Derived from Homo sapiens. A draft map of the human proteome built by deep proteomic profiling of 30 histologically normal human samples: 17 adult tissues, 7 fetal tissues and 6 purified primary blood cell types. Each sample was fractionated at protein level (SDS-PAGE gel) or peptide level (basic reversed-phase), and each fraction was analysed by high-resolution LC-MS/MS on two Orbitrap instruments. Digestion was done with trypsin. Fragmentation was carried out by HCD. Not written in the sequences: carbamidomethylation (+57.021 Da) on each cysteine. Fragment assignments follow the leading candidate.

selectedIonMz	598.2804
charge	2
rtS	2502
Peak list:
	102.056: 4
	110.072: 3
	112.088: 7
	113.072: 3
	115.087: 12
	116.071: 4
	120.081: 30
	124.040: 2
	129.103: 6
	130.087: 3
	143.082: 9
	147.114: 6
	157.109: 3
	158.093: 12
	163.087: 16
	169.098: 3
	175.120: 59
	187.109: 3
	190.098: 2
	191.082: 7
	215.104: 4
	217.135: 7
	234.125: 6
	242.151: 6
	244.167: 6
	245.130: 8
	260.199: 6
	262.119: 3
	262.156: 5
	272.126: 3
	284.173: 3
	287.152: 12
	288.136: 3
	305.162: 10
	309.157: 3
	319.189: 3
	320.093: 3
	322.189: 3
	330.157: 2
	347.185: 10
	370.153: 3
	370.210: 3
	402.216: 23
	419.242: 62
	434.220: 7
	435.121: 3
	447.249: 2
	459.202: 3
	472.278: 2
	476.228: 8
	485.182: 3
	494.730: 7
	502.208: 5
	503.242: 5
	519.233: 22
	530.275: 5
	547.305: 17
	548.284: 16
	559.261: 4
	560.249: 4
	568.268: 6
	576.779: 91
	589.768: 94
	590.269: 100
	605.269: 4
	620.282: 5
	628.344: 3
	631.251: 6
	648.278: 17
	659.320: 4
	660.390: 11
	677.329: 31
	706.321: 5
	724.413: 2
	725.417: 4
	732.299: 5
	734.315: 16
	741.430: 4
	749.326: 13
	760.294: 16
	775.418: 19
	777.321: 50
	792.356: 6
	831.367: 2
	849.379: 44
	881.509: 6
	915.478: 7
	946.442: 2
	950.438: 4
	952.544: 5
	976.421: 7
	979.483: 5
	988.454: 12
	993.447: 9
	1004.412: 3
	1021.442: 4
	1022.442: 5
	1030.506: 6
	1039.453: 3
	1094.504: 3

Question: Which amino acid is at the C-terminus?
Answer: Arginine, i.e. R.

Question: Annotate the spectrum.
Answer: y1 +R (175.12); y2 +F (322.19); y3 +P (419.24); y4 +E (548.28); y5 +E (677.33); y6 +D (792.36); y7 +G (849.38); y8^2 +R (503.24); b1 +[+43.0058]-F (191.08); b2 +R (347.19); b4 +GD (519.23); b5 +E (648.28); b6 +E (777.32); b8 +PF (1021.44); y1-18 (157.11); y1-17 (158.09); y2-17 (305.16); y3-17 (402.22); y4-18 (530.28); y5-18 (659.32); y7-18 (831.37); y8-17 (988.45); y8-17^2 (494.73); b2-17 (330.16); b4-17 (502.21); b5-17 (631.25); b6-17 (760.29); b8-17 (1004.41); a1 (163.09); a2 (319.19); a5 (620.28); a6 (749.33); a8 (993.45); precursor-17^2 (589.77); int. PF-28 (217.14); int. PF (245.13); imm E (102.06); imm R-17 (112.09); imm F (120.08); precursor-17^2 M+1 (590.27); b8 M+1 (1022.44)

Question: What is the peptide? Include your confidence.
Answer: [+43.0058]-FRGDEEPFR
Estimated confidence: secure, 99%
Not ruled out: nothing close

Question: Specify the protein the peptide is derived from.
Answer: Myomesin-2 (MYOM2, P54296), residues 249 to 257.

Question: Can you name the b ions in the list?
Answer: b1, b2, b4, b5, b6 and b8.

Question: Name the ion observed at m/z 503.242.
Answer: The ion observed at m/z 503.242 is y8^2. It represents the last 8 residues (RGDEEPFR), charge 2+.

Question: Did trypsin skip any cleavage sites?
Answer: The enzyme failed to cut after R2, giving a count of 1.